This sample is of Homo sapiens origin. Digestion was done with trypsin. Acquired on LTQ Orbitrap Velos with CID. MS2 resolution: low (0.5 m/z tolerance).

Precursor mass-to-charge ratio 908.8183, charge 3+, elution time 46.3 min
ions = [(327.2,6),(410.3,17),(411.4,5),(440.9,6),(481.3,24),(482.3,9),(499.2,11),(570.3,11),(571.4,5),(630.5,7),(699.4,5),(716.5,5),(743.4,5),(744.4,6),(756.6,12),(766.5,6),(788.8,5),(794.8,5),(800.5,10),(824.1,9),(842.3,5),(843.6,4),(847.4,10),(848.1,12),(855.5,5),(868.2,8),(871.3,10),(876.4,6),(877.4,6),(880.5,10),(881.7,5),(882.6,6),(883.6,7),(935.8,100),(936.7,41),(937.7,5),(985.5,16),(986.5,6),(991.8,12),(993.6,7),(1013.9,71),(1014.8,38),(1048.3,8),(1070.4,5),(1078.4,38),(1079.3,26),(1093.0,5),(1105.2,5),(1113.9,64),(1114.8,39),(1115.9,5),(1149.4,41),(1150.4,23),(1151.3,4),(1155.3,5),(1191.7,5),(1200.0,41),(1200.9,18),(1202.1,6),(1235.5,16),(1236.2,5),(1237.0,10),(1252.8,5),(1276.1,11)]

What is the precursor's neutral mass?
Neutral mass: 2723.433 Da; formula: (m/z − 1.00728) × 3.

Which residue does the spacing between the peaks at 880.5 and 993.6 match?
For a gap of 113.1, the match is leucine or isoleucine (L/I), with residue mass 113.1.

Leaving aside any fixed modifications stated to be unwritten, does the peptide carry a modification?
Yes, the peptide is modified: acetylation on the N-terminus.

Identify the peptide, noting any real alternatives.
(ac)-AAAATAAEGVPSRGPPGEVIHLNVGGKR
Confidence: 99%
Alternatives: none

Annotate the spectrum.
630.5 = y6; 880.5 = y8; 440.9 = y8++; 993.6 = y9; 935.8 = y18++; 985.5 = y19++; 1013.9 = y20++; 1078.4 = y21++; 1113.9 = y22++; 1149.4 = y23++; 1200.0 = y24++; 800.5 = y24+++; 1235.5 = y25++; 824.1 = y25+++; 871.3 = y27+++; 327.2 = b4; 499.2 = b6; 570.3 = b7; 699.4 = b8; 855.5 = b10; 1252.8 = b14; 991.8 = b21++; 1048.3 = b22++; 1276.1 = b27++; 410.3 = b5-H2O; 481.3 = b6-H2O; 756.6 = y15-H2O++ or b9; 411.4 = b5-H2O isotope; 482.3 = b6-H2O isotope; 571.4 = b7 isotope; 881.7 = y8 isotope

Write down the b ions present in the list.
b4, b6, b7, b8, b10, b14, b21, b22 and b27.

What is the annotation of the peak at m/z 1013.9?
m/z 1013.9 is y20++: the last 20 residues (GVPSRGPPGEVIHLNVGGKR), charge 2+.

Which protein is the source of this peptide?
SH3KBP1-binding protein 1 (SHKBP1, Q8TBC3), residues 2 to 29.

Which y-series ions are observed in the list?
y6, y8, y9, y18, y19, y20, y21, y22, y23, y24, y25 and y27.